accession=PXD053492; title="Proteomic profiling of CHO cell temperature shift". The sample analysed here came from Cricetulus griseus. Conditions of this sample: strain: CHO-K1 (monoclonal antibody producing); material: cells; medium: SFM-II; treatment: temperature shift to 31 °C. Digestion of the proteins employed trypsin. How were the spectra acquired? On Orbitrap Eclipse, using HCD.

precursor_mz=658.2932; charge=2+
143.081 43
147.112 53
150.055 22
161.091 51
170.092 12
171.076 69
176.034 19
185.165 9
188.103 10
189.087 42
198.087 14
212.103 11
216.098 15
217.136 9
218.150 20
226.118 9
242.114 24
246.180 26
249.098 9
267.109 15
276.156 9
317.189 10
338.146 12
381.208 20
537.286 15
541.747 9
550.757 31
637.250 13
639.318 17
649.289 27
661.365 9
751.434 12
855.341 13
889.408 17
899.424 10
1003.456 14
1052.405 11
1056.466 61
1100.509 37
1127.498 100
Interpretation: QSPNSYFMDVK
Certainty: 0.90
Modified residues: none; Formula: C58H86N14O19S; Monoisotopic mass: 1314.5914 Da; Mass error: -14.9 ppm; Backbone bonds with an ion: 6 of 10; Residues whose order the peaks leave open: Q1-S2, S5-Y6, F7-D9
Fragment assignments: y_1 147.112, a_2 188.103, b_2-H2O 198.087, b_2 216.098, y_2 246.180, y_9-H2O++ 541.747, y_9++ 550.757, y_5 639.318, prec-H2O++ 649.289, y_7 889.408, y_8 1003.456, b_9-H2O 1052.405, y_9 1100.509